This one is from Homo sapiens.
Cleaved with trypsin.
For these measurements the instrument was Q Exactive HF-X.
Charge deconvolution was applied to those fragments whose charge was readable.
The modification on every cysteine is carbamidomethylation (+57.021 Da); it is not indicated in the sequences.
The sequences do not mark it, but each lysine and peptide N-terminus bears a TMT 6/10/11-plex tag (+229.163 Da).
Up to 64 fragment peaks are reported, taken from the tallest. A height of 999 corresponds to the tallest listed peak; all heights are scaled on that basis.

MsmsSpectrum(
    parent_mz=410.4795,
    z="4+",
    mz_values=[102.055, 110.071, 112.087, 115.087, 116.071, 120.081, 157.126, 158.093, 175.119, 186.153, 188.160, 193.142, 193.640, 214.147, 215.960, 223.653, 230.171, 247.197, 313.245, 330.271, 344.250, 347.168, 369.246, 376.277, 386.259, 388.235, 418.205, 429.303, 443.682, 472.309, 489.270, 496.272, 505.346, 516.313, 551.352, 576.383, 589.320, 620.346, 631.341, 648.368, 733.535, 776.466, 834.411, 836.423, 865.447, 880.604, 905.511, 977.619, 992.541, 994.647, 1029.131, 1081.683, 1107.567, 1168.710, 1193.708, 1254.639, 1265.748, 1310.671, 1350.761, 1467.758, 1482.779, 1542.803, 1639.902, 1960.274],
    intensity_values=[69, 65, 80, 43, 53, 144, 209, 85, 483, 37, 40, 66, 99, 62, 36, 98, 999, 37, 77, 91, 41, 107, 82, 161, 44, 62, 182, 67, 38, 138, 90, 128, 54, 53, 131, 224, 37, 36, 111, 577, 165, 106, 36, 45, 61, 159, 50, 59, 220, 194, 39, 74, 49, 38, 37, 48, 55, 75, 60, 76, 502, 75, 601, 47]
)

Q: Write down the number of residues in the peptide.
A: Its length is 10 residues.

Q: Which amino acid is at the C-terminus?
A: That is arginine (R).

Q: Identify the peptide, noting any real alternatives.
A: RFDSEKAGDR [99%]

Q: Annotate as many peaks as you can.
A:
| m/z | ion |
|---|---|
| 230.171 | intact tag |
| 648.368 | b3 |
| 175.119 | y1 |
| 418.205 | y4 |
| 120.081 | imm(F) |
| 496.272 | y7^2 |
| 631.341 | b3-NH3 |
| 347.168 | y3 |
| 193.640 | b1^2 |
| 158.093 | y1-NH3 |
| 112.087 | imm(R-NH3) |
| 102.055 | imm(E) |
| 388.235 | y5^2 |
| 505.346 | a2 |
| 516.313 | b2-NH3 |

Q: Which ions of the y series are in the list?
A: y1, y3, y4, y5 and y7.

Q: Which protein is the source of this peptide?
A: 26S proteasome regulatory subunit 6A (PSMC3, P17980), residues 295 to 304.

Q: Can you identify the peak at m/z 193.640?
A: That's b1^2 at m/z 193.640, in other words the first residue (R), charge 2+.

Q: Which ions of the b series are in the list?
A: b1 and b3.